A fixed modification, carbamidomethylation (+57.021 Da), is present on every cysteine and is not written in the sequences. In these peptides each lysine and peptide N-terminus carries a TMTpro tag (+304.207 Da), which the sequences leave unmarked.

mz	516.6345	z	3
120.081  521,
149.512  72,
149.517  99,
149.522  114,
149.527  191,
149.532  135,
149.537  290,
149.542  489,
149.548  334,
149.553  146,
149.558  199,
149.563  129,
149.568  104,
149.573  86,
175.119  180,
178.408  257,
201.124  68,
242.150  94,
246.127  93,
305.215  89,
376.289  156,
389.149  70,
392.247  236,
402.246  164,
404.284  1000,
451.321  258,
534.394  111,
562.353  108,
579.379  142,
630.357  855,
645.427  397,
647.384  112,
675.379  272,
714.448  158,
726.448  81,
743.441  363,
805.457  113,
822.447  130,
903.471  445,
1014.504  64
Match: VLQCLDIQVR
Conf.: 0.99
Competing matches: none close
Modified residues: only the fixed ones
Molecular formula: C61[13C]7H119N17[15N]2O19S
Theoretical neutral mass: 1546.8826 Da
Error: -0.6 ppm
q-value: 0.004
Protein's organism: Homo sapiens
Observed mass: 1546.882 Da
Specificity: one end was not made by the enzyme
Order taken from the database: L2-Q3, D6-I7, Q8-V9
Identified fragments: 175.119 = y1 | 402.246 = y3 | 630.357 = y5 | 743.441 = y6 | 903.471 = y7 | 404.284 = b1 | 645.427 = b3 | 805.457 = b4 | 1014.504 = y8-NH3 | 376.289 = a1 | 242.150 = internal LQ | 389.149 = internal CLD | 305.215 = tag ion

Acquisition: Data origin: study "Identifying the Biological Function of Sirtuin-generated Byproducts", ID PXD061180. The sample was prepared from Homo sapiens. Sample details: strain: HCT116; material: cell lysate; extract: soluble fraction after 48-58 °C heat gradient; multiplexed treatments: water control, O-acetyl-ADP-ribose, ADP-ribose, nicotinamide, NAD, AMP (1 mM each). Digest: trypsin. Instrument = Orbitrap Fusion Lumos; fragmentation = HCD.